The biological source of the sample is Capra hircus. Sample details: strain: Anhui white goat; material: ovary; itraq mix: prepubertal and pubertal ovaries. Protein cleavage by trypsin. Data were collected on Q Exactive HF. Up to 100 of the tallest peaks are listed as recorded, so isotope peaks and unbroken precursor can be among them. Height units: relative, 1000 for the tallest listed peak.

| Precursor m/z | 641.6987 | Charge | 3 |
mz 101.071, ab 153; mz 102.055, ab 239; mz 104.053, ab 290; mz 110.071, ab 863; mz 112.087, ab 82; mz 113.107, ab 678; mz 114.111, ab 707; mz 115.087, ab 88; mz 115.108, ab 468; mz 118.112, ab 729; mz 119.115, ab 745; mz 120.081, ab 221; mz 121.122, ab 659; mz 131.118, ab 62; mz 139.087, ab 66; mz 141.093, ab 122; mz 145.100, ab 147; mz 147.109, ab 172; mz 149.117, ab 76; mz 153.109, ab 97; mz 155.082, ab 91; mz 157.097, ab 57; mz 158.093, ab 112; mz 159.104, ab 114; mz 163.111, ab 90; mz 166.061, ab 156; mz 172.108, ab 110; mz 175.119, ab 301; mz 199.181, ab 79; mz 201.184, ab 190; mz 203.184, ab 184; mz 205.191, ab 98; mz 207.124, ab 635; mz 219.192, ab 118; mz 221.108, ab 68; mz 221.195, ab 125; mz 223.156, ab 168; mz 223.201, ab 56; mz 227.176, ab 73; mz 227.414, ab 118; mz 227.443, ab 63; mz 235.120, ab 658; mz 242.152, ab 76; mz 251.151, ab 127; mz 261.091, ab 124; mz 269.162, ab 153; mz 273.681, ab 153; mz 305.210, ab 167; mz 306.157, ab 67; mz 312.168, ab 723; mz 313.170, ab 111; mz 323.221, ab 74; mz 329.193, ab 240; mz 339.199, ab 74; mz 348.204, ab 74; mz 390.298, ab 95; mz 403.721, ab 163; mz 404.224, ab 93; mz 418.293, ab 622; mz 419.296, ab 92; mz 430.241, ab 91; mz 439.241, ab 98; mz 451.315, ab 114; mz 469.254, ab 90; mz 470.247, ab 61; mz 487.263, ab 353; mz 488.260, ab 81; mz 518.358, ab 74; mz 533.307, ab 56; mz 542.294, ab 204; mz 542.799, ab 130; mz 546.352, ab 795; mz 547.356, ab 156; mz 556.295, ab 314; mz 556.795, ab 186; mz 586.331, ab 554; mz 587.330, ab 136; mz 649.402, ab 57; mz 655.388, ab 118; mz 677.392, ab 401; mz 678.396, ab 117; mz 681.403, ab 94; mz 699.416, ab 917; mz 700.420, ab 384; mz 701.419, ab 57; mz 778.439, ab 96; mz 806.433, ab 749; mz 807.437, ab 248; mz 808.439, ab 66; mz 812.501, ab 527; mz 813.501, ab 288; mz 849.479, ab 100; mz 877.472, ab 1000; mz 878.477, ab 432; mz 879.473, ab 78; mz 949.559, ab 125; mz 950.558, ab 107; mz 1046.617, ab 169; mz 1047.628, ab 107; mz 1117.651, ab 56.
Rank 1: (+304.21)-LQMEAPHIIVGTPGR [99%]
Mass error: +1.5 ppm
Explained intensity: 82%
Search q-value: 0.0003
Species: Capra hircus
Identified fragments: {"101.07": "Imm-Q", "102.06": "Imm-E", "104.05": "Imm-M", "110.07": "Imm-H", "112.09": "Imm-R-NH3", "113.11": "reporter ion", "114.11": "reporter ion", "115.11": "reporter ion", "118.11": "reporter ion", "119.12": "reporter ion", "121.12": "reporter ion", "155.08": "int. PG", "157.10": "int. VG", "158.09": "y1-NH3+", "175.12": "y1+", "199.18": "int. II-CO", "207.12": "int. PH-CO", "223.16": "int. HI-CO", "227.18": "int. II", "235.12": "int. PH", "251.15": "int. HI", "261.09": "int. ME", "305.21": "whole tag", "306.16": "int. APH", "312.17": "y3-NH3+", "313.17": "y3-NH3+ isotope", "329.19": "y3+", "348.20": "int. PHI", "390.30": "a1+", "418.29": "b1+", "419.30": "b1+ isotope", "430.24": "y4+", "469.25": "y5-H2O+", "487.26": "y5+", "518.36": "a2+", "546.35": "b2+", "547.36": "b2+ isotope", "556.30": "b7++", "556.80": "b7++ isotope", "586.33": "y6+", "587.33": "y6+ isotope", "649.40": "a3+", "677.39": "b3+", "678.40": "b3+ isotope", "681.40": "y7-H2O+", "699.42": "y7+", "700.42": "y7+ isotope", "701.42": "y7+ 2nd isotope", "778.44": "a4+", "806.43": "b4+", "807.44": "b4+ isotope", "808.44": "b4+ 2nd isotope", "812.50": "y8+", "813.50": "y8+ isotope", "849.48": "a5+", "877.47": "b5+", "878.48": "b5+ isotope", "879.47": "b5+ 2nd isotope", "949.56": "y9+", "950.56": "y9+ isotope", "1046.62": "y10+", "1047.63": "y10+ isotope", "1117.65": "y11+"}